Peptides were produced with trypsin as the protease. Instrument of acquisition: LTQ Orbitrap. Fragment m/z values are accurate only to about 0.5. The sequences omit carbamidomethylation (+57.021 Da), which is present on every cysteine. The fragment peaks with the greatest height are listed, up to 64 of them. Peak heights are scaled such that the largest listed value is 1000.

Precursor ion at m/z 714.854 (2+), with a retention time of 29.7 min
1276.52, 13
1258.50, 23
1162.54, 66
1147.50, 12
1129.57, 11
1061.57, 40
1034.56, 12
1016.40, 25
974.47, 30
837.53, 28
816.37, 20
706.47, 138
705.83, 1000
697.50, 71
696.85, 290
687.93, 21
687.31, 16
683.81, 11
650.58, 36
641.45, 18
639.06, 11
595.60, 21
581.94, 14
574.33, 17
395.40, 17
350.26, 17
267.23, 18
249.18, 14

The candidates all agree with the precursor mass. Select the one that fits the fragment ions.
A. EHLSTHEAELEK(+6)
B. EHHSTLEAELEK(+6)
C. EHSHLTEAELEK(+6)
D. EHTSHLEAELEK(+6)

The answer is D. Matched fragment ions of the b and y series: 12 for A, 13 for B, 12 for C and 15 for D.

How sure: confident
What each peak is: parent-H2O++ 705.83, y10 1162.54, y9 1061.57, y11++ 650.58, y8 974.47, y7 837.53, b9-H2O 1016.40, b11-H2O 1258.50, y5 595.60, b7-H2O 816.37, y3 395.40, b5-H2O 574.33, b2-H2O 249.18, b10 1147.50, b9 1034.56, b10-H2O 1129.57